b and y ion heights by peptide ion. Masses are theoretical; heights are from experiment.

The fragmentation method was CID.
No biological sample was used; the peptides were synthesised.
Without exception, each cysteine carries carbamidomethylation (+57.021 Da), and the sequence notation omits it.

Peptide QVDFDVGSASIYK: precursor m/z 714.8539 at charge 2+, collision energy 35
228.134 = 4 [b2], 310.176 = 10 [y2]
343.161 = 1 [b3], 423.260 = 5 [y3]
490.230 = 4 [b4], 510.292 = 16 [y4]
543.777 = 3 [y10^2+], 581.329 = 10 [y5]
601.290 = 3 [y11^2+], 605.257 = 6 [b5]
668.361 = 12 [y6], 704.325 = 9 [b6]
725.383 = 100 [y7], 761.346 = 3 [b7]
824.451 = 32 [y8], 848.378 = 1 [b8]
919.416 = 4 [b9], 939.478 = 34 [y9]
1006.448 = 1 [b10], 1086.547 = 12 [y10]
1119.532 = 3 [b11], 1201.573 = 39 [y11]
1282.595 = 1 [b12]

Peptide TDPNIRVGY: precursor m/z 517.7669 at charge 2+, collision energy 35
182.081 = 8 [y1], 217.082 = 5 [b2]
239.103 = 1 [y2], 338.171 = 1 [y3]
409.730 = 100 [y7^2+], 427.230 = 37 [b8^2+]
428.178 = 4 [b4], 494.272 = 4 [y4]
541.262 = 2 [b5], 607.356 = 1 [y5]
697.363 = 2 [b6], 796.431 = 2 [b7]
818.452 = 15 [y7], 853.453 = 8 [b8]

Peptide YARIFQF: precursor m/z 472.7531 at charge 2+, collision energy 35
166.086 = 47 [y1], 235.108 = 6 [b2]
252.650 = 1 [b4^2+], 294.145 = 17 [y2]
326.184 = 3 [b5^2+], 390.214 = 87 [b6^2+]
391.209 = 43 [b3], 441.213 = 16 [y3]
504.293 = 18 [b4], 554.297 = 6 [y4]
651.361 = 35 [b5], 710.398 = 14 [y5]
779.420 = 100 [b6], 781.436 = 2 [y6]

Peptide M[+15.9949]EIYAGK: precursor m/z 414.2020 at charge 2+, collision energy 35
147.113 = 18 [y1], 204.134 = 27 [y2]
275.171 = 31 [y3], 276.163 = 6 [y5^2+]
277.085 = 34 [b2], 340.684 = 4 [y6^2+]
390.169 = 50 [b3], 438.235 = 99 [y4]
551.319 = 100 [y5], 553.233 = 9 [b4]
624.270 = 6 [b5], 680.361 = 78 [y6]
681.291 = 34 [b6]

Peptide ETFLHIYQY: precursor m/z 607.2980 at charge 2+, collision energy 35
182.081 = 25 [y1], 231.098 = 2 [b2]
310.140 = 25 [y2], 314.658 = 2 [b5^2+]
378.166 = 1 [b3], 452.732 = 7 [b7^2+]
473.203 = 20 [y3], 491.250 = 3 [b4]
492.253 = 4 [y7^2+], 516.761 = 100 [b8^2+]
542.777 = 2 [y8^2+], 586.287 = 6 [y4]
628.309 = 6 [b5], 723.346 = 31 [y5]
741.393 = 16 [b6], 836.430 = 4 [y6]
904.456 = 40 [b7], 983.499 = 6 [y7]
1032.515 = 76 [b8]

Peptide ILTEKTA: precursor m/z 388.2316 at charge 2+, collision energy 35
227.175 = 41 [b2], 328.223 = 2 [b3]
448.240 = 4 [y4], 549.288 = 100 [y5]
662.372 = 6 [y6]

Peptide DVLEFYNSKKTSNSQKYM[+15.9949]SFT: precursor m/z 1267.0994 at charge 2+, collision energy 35
604.298 = 10 [b5], 664.265 = 7 [y5]
767.361 = 10 [b6], 792.360 = 10 [y6]
920.418 = 3 [y7], 935.471 = 21 [b16^2+]
965.454 = 7 [y16^2+], 968.436 = 7 [b8]
1007.450 = 28 [y8], 1017.002 = 14 [b17^2+]
1038.988 = 21 [y17^2+], 1090.520 = 38 [b18^2+]
1096.531 = 7 [b9], 1103.510 = 14 [y18^2+]
1121.493 = 10 [y9], 1134.036 = 17 [b19^2+]
1160.052 = 17 [y19^2+], 1207.570 = 100 [b20^2+]
1208.525 = 21 [y10], 1209.586 = 45 [y20^2+]
1224.626 = 34 [b10], 1309.573 = 17 [y11]
1325.674 = 10 [b11], 1412.706 = 10 [b12]
1437.668 = 24 [y12], 1526.749 = 14 [b13]
1565.763 = 14 [y13], 1613.781 = 7 [b14]
1652.795 = 10 [y14], 1741.839 = 21 [b15]
1766.838 = 7 [y15], 1869.934 = 24 [b16]
1929.901 = 7 [y16]

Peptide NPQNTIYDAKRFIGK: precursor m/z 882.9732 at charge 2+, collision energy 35
317.218 = 2 [y3], 340.162 = 7 [b3]
410.264 = 6 [y7^2+], 454.204 = 5 [b4]
464.287 = 6 [y4], 467.777 = 1 [y8^2+]
555.252 = 5 [b5], 605.851 = 2 [y10^2+]
620.388 = 16 [y5], 651.333 = 9 [b11^2+]
656.375 = 2 [y11^2+], 668.336 = 12 [b6]
713.396 = 14 [y12^2+], 724.868 = 16 [b12^2+]
748.483 = 21 [y6], 777.425 = 28 [y13^2+]
781.410 = 41 [b13^2+], 809.920 = 22 [b14^2+]
819.520 = 100 [y7], 825.952 = 49 [y14^2+]
831.400 = 11 [b7], 934.547 = 13 [y8]
946.427 = 14 [b8], 1017.464 = 5 [b9]
1097.610 = 33 [y9], 1145.559 = 6 [b10]
1210.694 = 13 [y10], 1301.660 = 4 [b11]
1311.742 = 12 [y11], 1425.785 = 14 [y12]
1448.728 = 2 [b12], 1553.844 = 1 [y13]
1561.812 = 2 [b13], 1618.834 = 1 [b14]

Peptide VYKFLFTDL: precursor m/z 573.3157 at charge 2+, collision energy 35
247.129 = 20 [y2], 263.139 = 22 [b2]
348.177 = 23 [y3], 391.234 = 10 [b3]
442.250 = 3 [y7^2+], 495.245 = 100 [y4]
507.768 = 59 [b8^2+], 523.781 = 4 [y8^2+]
538.302 = 8 [b4], 608.329 = 6 [y5]
651.386 = 97 [b5], 755.397 = 35 [y6]
798.455 = 43 [b6], 883.492 = 86 [y7]
899.503 = 26 [b7], 1014.529 = 15 [b8]
1046.556 = 7 [y8]

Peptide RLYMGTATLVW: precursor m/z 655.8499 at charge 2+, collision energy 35
205.097 = 9 [y1], 304.166 = 10 [y2]
433.256 = 2 [b3], 447.729 = 3 [b8^2+]
504.271 = 25 [b9^2+], 518.297 = 3 [y4]
553.805 = 100 [b10^2+], 564.296 = 2 [b4]
589.334 = 2 [y5], 722.365 = 2 [b6]
793.403 = 4 [b7], 878.444 = 1 [y8]
894.450 = 5 [b8], 1007.534 = 30 [b9]
1106.603 = 40 [b10]

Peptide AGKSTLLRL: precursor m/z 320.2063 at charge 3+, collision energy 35
129.066 = 2 [b2], 201.147 = 8 [y3^2+]
223.124 = 3 [b5^2+], 257.161 = 13 [b3]
257.689 = 12 [y4^2+], 279.666 = 37 [b6^2+]
288.203 = 11 [y2], 308.213 = 32 [y5^2+]
336.208 = 1 [b7^2+], 401.287 = 100 [y3]
414.259 = 8 [b8^2+], 415.777 = 3 [y7^2+]
444.287 = 24 [y8^2+], 445.241 = 13 [b5]
514.371 = 4 [y4], 558.325 = 6 [b6]

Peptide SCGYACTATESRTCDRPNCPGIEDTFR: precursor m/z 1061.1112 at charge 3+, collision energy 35
423.235 = 33 [y3], 468.155 = 2 [b4]
538.262 = 7 [y4], 539.192 = 4 [b5]
653.298 = 1 [y11^2+], 667.305 = 2 [y5]
723.293 = 5 [b13^2+], 731.349 = 93 [y12^2+]
780.389 = 4 [y6], 788.862 = 3 [y13^2+]
800.270 = 1 [b7], 837.410 = 3 [y7]
860.822 = 2 [b15^2+], 868.878 = 2 [y14^2+]
871.307 = 1 [b8], 919.401 = 7 [y15^2+]
934.463 = 13 [y8], 938.872 = 18 [b16^2+]
972.355 = 2 [b9], 987.399 = 3 [b17^2+]
997.452 = 14 [y16^2+], 1040.968 = 22 [y17^2+]
1044.420 = 9 [b18^2+], 1094.494 = 3 [y9]
1101.398 = 1 [b10], 1124.435 = 4 [b19^2+]
1156.013 = 2 [y19^2+], 1191.532 = 3 [y20^2+]
1201.472 = 2 [b21^2+], 1208.536 = 1 [y10]
1242.056 = 2 [y21^2+], 1258.015 = 3 [b22^2+]
1305.589 = 23 [y11], 1322.071 = 2 [y22^2+]
1322.536 = 17 [b23^2+], 1344.531 = 6 [b12]
1357.589 = 4 [y23^2+], 1380.049 = 100 [b24^2+]
1430.573 = 4 [b25^2+], 1439.121 = 3 [y24^2+]
1445.578 = 4 [b13], 1461.690 = 2 [y12]
1467.632 = 1 [y25^2+], 1504.107 = 9 [b26^2+]
1720.636 = 39 [b15]

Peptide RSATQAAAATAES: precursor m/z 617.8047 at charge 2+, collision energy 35
235.092 = 6 [y2], 306.130 = 4 [y3]
315.178 = 1 [b3], 379.201 = 2 [b8^2+]
407.177 = 14 [y4], 414.720 = 4 [b9^2+]
416.225 = 2 [b4], 465.244 = 16 [b10^2+]
478.214 = 20 [y5], 500.762 = 9 [b11^2+]
544.284 = 5 [b5], 549.251 = 11 [y6]
565.283 = 100 [b12^2+], 686.358 = 20 [b7]
691.326 = 4 [y8], 757.395 = 31 [b8]
819.384 = 2 [y9], 828.432 = 46 [b9]
920.432 = 1 [y10], 929.480 = 27 [b10]
1000.517 = 26 [b11]